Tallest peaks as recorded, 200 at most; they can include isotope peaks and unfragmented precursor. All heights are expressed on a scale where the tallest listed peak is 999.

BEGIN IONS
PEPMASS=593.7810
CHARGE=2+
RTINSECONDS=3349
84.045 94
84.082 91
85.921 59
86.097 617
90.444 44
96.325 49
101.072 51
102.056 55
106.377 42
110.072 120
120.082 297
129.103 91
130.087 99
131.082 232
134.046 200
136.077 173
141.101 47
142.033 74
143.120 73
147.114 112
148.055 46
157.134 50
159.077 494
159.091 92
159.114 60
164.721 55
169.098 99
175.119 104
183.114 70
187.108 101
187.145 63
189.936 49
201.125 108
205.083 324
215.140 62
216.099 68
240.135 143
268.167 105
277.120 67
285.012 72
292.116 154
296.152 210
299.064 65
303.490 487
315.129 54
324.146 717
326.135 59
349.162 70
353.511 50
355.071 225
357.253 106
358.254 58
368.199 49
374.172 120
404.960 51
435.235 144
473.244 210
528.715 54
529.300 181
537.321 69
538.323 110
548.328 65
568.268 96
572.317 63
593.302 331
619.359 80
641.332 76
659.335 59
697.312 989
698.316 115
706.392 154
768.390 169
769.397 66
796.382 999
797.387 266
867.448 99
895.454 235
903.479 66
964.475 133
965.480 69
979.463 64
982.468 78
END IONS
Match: HWPFEVVSAD - very strong
PTMs: none
Elemental formula: C56H75N13O16
Mass error: +1.7 ppm
Cleavages seen: 7 of 9
Organism: Drosophila melanogaster
Precursor neutral mass: 1185.547 Da
Specificity: one end was not made by the enzyme
Order not fixed by the main ion series: H1-W2, P3-F4
Explained peaks: Imm-E-H2O = 84.045; Imm-E = 102.056; Imm-H = 110.072; Imm-F = 120.082; internal-SA-CO = 131.082; y1 = 134.046; internal-SA = 159.077; Imm-W = 159.091; internal-VS-CO = 159.114; internal-VS-H2O = 169.098; internal-VS = 187.108; y2 = 205.083; internal-FE = 277.120; y3 = 292.116; a2 = 296.152; b2 = 324.146; b5++ = 349.162; internal-PFE = 374.172; internal-PFEV = 473.244; b4 = 568.268; b5 = 697.312; b5 isotope = 698.316; a6 = 768.390; a6 isotope = 769.397; b6 = 796.382; b6 isotope = 797.387; b7 = 895.454; b8-H2O = 964.475; b8-H2O isotope = 965.480

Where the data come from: The sample analysed here came from Drosophila melanogaster. Sample details: material: cultured cells; medium: Schneider's Drosophila medium; time: 48 h. Peptides were generated by digestion with trypsin. Instrument = Q Exactive HF; fragmentation = HCD.